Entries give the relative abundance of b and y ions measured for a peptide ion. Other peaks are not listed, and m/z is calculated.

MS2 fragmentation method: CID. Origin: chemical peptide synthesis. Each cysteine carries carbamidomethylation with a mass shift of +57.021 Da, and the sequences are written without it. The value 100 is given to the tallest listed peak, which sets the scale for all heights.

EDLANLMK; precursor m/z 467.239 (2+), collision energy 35
147.113	27	y_1+
245.077	5	b_2+
278.153	43	y_2+
345.204	16	y_6++
391.237	62	y_3+
505.280	100	y_4+
576.317	54	y_5+
656.325	8	b_6+
689.401	22	y_6+
787.365	8	b_7+

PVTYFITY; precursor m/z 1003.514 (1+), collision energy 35
283.129	2	y_2+
298.176	6	b_3+
396.213	1	y_3+
461.239	16	b_4+
543.281	2	y_4+
608.308	84	b_5+
706.345	4	y_5+
721.392	100	b_6+
807.392	4	y_6+
822.440	61	b_7+

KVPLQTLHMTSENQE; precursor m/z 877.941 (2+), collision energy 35
276.119	4	y_2+
325.223	1	b_3+
390.162	14	y_3+
390.753	3	b_7++
438.307	5	b_4+
459.282	5	b_8++
488.195	6	y_8++
519.205	6	y_4+
524.802	4	b_9++
544.737	6	y_9++
566.366	6	b_5+
575.326	6	b_10++
595.261	3	y_10++
606.237	9	y_5+
618.842	3	b_11++
659.291	5	y_11++
667.414	9	b_6+
683.363	8	b_12++
707.284	13	y_6+
715.833	8	y_12++
740.385	30	b_13++
764.359	100	y_13++
780.498	21	b_7+
804.414	81	b_14++
813.893	56	y_14++
838.325	36	y_7+
917.557	25	b_8+
975.384	30	y_8+
1048.597	23	b_9+
1088.468	12	y_9+
1149.645	22	b_10+
1189.515	13	y_10+
1236.677	10	b_11+
1317.574	3	y_11+
1365.719	19	b_12+
1430.658	3	y_12+
1479.762	14	b_13+
1527.711	30	y_13+

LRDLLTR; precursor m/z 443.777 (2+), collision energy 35
175.119	31	y_1+
270.192	6	b_2+
276.167	4	y_2+
356.721	3	b_6++
385.219	89	b_3+
387.235	2	y_6++
389.251	5	y_3+
498.303	14	b_4+
502.335	100	y_4+
611.388	33	b_5+
617.362	18	y_5+
712.435	21	b_6+

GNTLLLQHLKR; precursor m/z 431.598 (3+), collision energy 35
172.072	9	b_2+
273.119	11	b_3+
341.211	11	y_5++
386.203	4	b_4+
397.753	28	y_6++
454.295	74	y_7++
499.287	2	b_5+
510.837	98	y_8++
553.357	6	y_4+
561.361	100	y_9++

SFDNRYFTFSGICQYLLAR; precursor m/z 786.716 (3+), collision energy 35
246.156	13	y_2+
350.135	1	b_3+
359.240	33	y_3+
462.242	18	y_7++
464.178	1	b_4+
472.324	24	y_4+
516.233	1	b_8++
518.784	9	y_8++
547.295	8	y_9++
589.767	5	b_9++
590.811	21	y_10++
620.279	8	b_5+
633.283	12	b_10++
635.388	33	y_5+
661.794	23	b_11++
664.345	14	y_11++
714.869	12	y_12++
718.336	39	b_12++
763.446	29	y_6+
798.351	5	b_13++
862.380	17	b_14++
869.935	3	y_14++
923.477	100	y_7+
930.410	21	b_7+
943.912	32	b_15++
1000.454	52	b_16++
1005.007	2	y_16++
1031.458	10	b_8+
1036.561	10	y_8+
1056.996	47	b_17++
1062.520	12	y_17++
1092.515	28	b_18++
1093.582	41	y_9+
1178.526	12	b_9+
1180.614	17	y_10+
1265.559	9	b_10+
1322.580	11	b_11+
1327.683	1	y_11+
1435.664	9	b_12+

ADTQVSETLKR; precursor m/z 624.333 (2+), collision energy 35
288.119	3	b_3+
303.214	3	y_2+
416.298	8	y_3+
480.777	7	y_8++
515.246	10	b_5+
517.346	15	y_4+
531.301	100	y_9++
537.277	5	b_10++
588.815	8	y_10++
602.278	23	b_6+
646.388	8	y_5+
731.321	1	b_7+
733.420	60	y_6+
832.489	29	y_7+
945.452	1	b_9+
960.547	5	y_8+
1061.595	1	y_9+
1073.547	2	b_10+

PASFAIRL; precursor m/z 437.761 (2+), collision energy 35
132.102	2	y_1+
169.097	31	b_2+
256.129	13	b_3+
288.203	10	y_2+
353.716	2	y_6++
372.214	37	b_7++
389.235	2	y_7++
401.287	17	y_3+
403.198	6	b_4+
472.324	30	y_4+
474.235	7	b_5+
587.319	3	b_6+
619.393	23	y_5+
706.425	100	y_6+
743.420	4	b_7+
777.462	21	y_7+

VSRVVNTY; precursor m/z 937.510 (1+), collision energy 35
283.129	5	y_2+
343.209	55	b_3+
397.172	44	y_3+
442.277	34	b_4+
496.240	32	y_4+
541.346	30	b_5+
595.309	10	y_5+
655.389	69	b_6+
751.410	39	y_6+
756.436	100	b_7+
838.442	19	y_7+

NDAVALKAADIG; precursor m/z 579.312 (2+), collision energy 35
189.123	4	y_2+
230.077	3	b_2+
301.114	9	b_3+
304.150	9	y_3+
375.187	3	y_4+
400.183	22	b_4+
427.740	2	b_9++
429.258	3	y_9++
446.225	6	y_5+
464.777	1	y_10++
471.220	16	b_5+
485.254	29	b_10++
522.290	6	y_11++
541.796	100	b_11++
574.320	3	y_6+
584.304	5	b_6+
687.404	21	y_7+
712.399	9	b_7+
758.441	57	y_8+
783.436	8	b_8+
854.473	41	b_9+
857.509	21	y_9+
928.546	2	y_10+
969.500	52	b_10+

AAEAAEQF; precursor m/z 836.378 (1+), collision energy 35
272.124	9	b_3+
294.145	3	y_2+
343.161	10	b_4+
414.198	21	b_5+
423.187	6	y_3+
494.225	4	y_4+
543.241	66	b_6+
565.262	7	y_5+
671.299	100	b_7+
694.304	14	y_6+

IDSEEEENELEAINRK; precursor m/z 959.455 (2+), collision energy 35
417.257	6	y_3+
445.193	1	b_4+
486.777	1	y_8++
530.341	6	y_4+
574.235	4	b_5+
601.378	22	y_5+
672.841	4	y_11++
703.278	3	b_6+
730.421	20	y_6+
737.363	7	y_12++
801.884	2	y_13++
832.321	2	b_7+
843.505	16	y_7+
845.400	100	y_14++
886.403	3	b_15++
902.913	8	y_15++
946.364	2	b_8+
972.547	7	y_8+
1075.406	8	b_9+
1086.590	17	y_9+
1188.490	4	b_10+
1215.633	15	y_10+
1317.533	2	b_11+
1344.675	11	y_11+
1388.570	3	b_12+
1473.718	3	y_12+
1501.654	2	b_13+

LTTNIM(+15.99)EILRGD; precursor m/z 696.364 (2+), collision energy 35
347.167	66	y_3+
425.210	8	y_7++
430.230	8	b_4+
460.251	45	y_4+
481.752	9	y_8++
543.314	25	b_5+
573.336	43	y_5+
589.298	55	y_10++
601.334	100	b_10++
629.845	89	b_11++
639.822	28	y_11++
702.378	21	y_6+
819.392	9	b_7+
849.413	75	y_7+
932.476	25	b_8+
962.498	15	y_8+
1045.560	32	b_9+
1076.541	13	y_9+
1177.588	23	y_10+
1201.661	2	b_10+